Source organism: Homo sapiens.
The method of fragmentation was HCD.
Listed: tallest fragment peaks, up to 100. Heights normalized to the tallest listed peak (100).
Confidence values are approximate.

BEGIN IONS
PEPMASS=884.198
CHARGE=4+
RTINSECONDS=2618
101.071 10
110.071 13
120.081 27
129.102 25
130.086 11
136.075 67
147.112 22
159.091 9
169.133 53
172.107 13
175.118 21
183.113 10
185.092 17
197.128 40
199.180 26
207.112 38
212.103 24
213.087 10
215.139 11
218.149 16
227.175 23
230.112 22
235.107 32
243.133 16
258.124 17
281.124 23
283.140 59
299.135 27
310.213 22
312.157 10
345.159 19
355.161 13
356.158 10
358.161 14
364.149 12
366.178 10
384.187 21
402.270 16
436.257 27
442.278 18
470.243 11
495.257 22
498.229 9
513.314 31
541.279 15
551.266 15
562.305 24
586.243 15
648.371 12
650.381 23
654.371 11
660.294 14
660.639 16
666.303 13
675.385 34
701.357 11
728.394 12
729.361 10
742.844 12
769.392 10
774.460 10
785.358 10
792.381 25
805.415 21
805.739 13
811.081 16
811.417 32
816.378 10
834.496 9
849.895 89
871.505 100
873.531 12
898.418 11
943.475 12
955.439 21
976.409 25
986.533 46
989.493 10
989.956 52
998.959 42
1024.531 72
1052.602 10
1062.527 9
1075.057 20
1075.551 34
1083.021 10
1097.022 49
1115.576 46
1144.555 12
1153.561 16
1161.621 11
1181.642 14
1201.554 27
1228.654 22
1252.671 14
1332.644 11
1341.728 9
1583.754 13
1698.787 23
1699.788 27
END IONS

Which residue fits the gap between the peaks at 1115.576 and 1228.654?
Delta = 113.078; match: leucine or isoleucine (L/I) (residue mass 113.084).

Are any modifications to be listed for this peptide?
Reportable modification: yes; carbamidomethylation on C28.

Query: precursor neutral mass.
Evaluating 4 × (m/z − 1.00728) gives 3532.763 Da.

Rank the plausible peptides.
AYSALGSHREEPWVDPNSPVLLEDPVLC[+57.0215]ALAK, confident, 99%

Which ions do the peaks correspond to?
871.505 [y8] | 849.895 [b15^2] | 136.075 [Y immonium] | 169.133 [int(PV-CO)] | 989.956 [b18-H2O^2] | 1097.022 [b20^2] | 986.533 [y9] | 1115.576 [y10] | 998.959 [b18^2] | 197.128 [int(PV)] | 207.112 [a2] | 675.385 [y6] | 235.107 [b2] | 1699.788 [b15 isotope] | 436.257 [y8^2] | 1201.554 [b11] | 299.135 [int(PNS)] | 199.180 [int(LL-CO)] | 792.381 [b14^2] | 129.102 [y1-H2O] | 212.103 [int(PN)] | 562.305 [y5] | 1698.787 [b15] | 281.124 [int(PNS-H2O)] | 227.175 [int(LL)] | 495.257 [int(PNSPV)] | 310.213 [int(PVL)] | 147.112 [y1] | 1228.654 [y11] | 955.439 [b17^2] | 345.159 [int(LC[+57.0215]A)] | 185.092 [int(SP)] | 243.133 [int(LE)] | 402.270 [y4] | 218.149 [y2] | 1153.561 [b21^2] | 541.279 [int(PVLC[+57.0215]A)] | 358.161 [int(LED)] | 110.071 [H immonium] | 666.303 [b18^3] | 1583.754 [b14] | 742.844 [b13^2] | 943.475 [b9] | 1144.555 [b21-H2O^2] | 130.086 [y1-NH3] | 470.243 [int(PVLC[+57.0215])] | 898.418 [b16^2] | 215.139 [int(LE-CO)] | 774.460 [y7] | 213.087 [int(DP)] | 312.157 [int(VDP)] | 1341.728 [y12] | 159.091 [W immonium]

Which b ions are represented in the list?
b2, b9, b11, b13, b14, b15, b16, b17, b18, b20 and b21.

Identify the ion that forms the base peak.
You are looking at y8 at m/z 871.505, which corresponds to the last 8 residues (PVLCALAK), charge 1+.

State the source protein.
Aldo-keto reductase family 1 member C1 (AKR1C1, Q04828), residues 215 to 246 (other genes whose proteins hold it: 1).